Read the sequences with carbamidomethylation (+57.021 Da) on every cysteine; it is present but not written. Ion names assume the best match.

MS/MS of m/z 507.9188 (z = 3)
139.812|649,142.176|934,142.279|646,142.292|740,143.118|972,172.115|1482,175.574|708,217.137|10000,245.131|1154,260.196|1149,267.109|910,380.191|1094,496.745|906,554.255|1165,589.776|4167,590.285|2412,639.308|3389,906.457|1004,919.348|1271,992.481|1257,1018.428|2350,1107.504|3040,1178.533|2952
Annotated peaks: 217.137 -> a_2; 589.776 -> y_10++; 639.308 -> y_11++; 1107.504 -> y_9; 1178.533 -> y_10; 992.481 -> y_8; 554.255 -> y_9++; 245.131 -> b_2; 260.196 -> y_2; 380.191 -> y_6-NH3++; 496.745 -> y_8++
Top hit: MIVADSECRAELK
ID confidence: 90%
Modified residues: only the fixed ones
Calculated mass: 1520.7327 Da
Precursor mass error: +1.2 ppm
Matched intensity: 68%
Protein's organism: Homo sapiens
Precursor neutral mass: 1520.735 Da

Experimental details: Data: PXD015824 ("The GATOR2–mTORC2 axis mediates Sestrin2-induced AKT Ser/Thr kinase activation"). Organism: Homo sapiens. The sample: strain: HepG2; material: cell lysate; extract: anti-Flag pull-down; time: 24 h after adenovirus. Proteins were proteolysed with trypsin. Fragmentation by HCD; spectra measured on Orbitrap Fusion.